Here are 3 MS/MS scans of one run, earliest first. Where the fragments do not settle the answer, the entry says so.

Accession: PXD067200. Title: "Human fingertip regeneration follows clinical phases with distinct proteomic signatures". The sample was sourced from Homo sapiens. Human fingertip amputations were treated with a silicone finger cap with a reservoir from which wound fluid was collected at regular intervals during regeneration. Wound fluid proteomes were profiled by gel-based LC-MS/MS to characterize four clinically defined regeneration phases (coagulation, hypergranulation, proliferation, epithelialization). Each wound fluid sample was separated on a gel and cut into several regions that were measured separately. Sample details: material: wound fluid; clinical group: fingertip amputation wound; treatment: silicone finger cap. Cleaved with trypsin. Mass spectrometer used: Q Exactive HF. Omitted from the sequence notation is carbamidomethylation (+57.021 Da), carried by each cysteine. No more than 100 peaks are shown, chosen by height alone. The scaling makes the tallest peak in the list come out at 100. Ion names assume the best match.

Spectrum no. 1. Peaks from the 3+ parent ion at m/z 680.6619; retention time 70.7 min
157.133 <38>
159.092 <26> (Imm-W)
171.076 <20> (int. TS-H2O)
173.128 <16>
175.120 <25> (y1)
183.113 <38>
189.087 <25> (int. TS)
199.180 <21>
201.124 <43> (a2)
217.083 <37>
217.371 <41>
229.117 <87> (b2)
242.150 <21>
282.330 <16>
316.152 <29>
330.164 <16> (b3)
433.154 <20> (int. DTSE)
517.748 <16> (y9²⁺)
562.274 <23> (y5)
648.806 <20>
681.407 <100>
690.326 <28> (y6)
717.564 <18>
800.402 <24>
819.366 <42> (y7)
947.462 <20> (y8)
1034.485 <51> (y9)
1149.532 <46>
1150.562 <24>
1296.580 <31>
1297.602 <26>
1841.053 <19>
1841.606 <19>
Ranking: {"LDTSEVVFNSKEQGSWGR picked at isotope +1": "probable, 90%"}
Mods: none

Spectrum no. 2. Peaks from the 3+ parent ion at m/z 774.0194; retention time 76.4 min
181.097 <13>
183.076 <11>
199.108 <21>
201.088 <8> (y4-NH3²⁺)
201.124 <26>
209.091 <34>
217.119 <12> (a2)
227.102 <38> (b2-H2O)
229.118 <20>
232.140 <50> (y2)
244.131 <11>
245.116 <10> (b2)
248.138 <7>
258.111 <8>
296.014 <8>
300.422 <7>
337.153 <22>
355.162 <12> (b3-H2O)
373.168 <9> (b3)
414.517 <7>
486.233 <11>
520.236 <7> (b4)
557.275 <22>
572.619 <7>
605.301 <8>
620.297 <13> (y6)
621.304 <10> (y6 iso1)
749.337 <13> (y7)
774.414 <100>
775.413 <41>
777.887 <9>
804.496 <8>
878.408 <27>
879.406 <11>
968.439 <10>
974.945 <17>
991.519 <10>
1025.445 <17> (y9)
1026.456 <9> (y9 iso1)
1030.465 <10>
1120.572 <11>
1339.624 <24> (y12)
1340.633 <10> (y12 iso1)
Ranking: {"[Acetyl]-TTQFSCTLGEKFEETTADGR": "possible, 40%"}

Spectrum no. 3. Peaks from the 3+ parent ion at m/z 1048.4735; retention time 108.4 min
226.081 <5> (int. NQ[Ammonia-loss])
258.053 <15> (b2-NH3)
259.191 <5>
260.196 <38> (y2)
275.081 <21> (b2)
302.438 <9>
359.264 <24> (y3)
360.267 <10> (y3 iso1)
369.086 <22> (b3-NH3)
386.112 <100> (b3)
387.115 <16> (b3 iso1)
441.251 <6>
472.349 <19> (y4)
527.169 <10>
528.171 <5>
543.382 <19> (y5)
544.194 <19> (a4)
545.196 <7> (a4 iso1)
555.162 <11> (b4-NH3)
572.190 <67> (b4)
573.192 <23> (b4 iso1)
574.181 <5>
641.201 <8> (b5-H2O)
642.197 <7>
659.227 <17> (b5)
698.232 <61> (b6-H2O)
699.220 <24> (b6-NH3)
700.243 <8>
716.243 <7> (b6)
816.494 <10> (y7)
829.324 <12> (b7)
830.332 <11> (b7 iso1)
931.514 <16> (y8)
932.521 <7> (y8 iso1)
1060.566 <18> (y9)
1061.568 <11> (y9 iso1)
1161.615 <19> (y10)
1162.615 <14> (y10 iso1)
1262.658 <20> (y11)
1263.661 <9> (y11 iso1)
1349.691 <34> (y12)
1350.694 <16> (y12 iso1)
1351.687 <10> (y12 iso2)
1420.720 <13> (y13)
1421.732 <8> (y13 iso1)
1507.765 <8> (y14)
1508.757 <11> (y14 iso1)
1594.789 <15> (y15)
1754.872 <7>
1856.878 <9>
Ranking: {"CNQ[Ammonia-loss]WSGLSEGSVTCSSASTTEDCIALVLK": "possible, 55%", "CN[Ammonia-loss]QWSGLSEGSVTCSSASTTEDCIALVLK": "unlikely, 20%"}